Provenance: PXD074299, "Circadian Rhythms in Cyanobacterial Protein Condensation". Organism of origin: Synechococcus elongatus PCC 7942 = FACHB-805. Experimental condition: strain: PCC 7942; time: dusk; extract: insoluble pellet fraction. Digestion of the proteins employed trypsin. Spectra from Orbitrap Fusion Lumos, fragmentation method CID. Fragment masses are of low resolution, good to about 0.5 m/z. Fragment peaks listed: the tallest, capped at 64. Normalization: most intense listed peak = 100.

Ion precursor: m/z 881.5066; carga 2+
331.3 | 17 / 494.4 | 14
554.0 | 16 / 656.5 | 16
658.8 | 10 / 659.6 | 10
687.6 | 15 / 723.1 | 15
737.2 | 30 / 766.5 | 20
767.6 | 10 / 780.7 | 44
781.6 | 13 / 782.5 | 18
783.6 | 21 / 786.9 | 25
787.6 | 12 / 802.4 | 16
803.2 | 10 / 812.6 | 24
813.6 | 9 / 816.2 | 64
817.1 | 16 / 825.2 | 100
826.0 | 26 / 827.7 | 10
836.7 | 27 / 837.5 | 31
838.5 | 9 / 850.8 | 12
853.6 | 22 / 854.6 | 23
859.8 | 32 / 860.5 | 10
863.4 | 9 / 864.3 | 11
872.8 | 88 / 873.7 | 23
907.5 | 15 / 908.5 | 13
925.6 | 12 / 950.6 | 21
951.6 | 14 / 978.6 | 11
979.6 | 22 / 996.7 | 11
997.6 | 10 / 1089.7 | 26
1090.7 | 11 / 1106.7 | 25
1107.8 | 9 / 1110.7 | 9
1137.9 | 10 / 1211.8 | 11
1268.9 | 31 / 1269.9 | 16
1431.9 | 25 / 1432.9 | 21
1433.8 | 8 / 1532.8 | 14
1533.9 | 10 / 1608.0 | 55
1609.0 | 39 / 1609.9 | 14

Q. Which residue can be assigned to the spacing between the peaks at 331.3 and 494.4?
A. The distance between the peaks is 163.1, which fits the residue mass of tyrosine (Y), 163.1.

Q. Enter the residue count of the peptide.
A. 15 residues long.

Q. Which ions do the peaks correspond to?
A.
y7	656.5
y8	812.6
y9	925.6
y10	996.7
y11	1110.7
y12	1211.8
y13	1268.9
y14	1431.9
b1	331.3
b2	494.4
b5	766.5
b6	837.5
b7	950.6
b8	1106.7
b8^2	554.0
b11^2	687.6
b12^2	737.2
b13^2	780.7
b14^2	816.2
b8-17	1089.7
precursor-18^2	872.8
b5 iso1	767.6
y8 iso1	813.6
b6 iso1	838.5
b7 iso1	951.6
b8-17 iso1	1090.7
b8 iso1	1107.8
y13 iso1	1269.9
y14 iso1	1432.9

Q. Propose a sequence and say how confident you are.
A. [TMT6plex]-TYGTNAIRPIGVSAI
Conf.: 99%
Other possibilities: none in contention